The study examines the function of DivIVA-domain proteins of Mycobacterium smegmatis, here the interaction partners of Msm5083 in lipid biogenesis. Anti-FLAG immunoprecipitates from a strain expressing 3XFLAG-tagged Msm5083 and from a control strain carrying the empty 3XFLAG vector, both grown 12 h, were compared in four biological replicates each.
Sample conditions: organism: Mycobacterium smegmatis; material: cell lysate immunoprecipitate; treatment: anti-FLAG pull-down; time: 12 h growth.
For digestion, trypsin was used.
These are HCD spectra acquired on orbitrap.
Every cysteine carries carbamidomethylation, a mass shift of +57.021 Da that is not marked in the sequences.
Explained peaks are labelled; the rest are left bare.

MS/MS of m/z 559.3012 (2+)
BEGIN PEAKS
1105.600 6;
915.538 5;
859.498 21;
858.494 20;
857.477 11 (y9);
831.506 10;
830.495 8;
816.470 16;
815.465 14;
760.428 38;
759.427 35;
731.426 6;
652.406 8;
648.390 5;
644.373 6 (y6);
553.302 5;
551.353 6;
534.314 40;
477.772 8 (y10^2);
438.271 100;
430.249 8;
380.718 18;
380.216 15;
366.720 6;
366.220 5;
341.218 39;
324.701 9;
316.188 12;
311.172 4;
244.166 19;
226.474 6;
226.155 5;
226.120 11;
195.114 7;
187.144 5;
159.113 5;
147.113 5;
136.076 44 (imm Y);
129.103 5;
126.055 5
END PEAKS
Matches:
1) YPGGVLIAGDR [90%]
Mods: none
Calculated monoisotopic mass: 1116.5928 Da
Precursor mass error: -4.4 ppm
Explained intensity: 11%
Bond coverage: 3 of 10
Residues the ladder does not order: G3-V5, L6-R11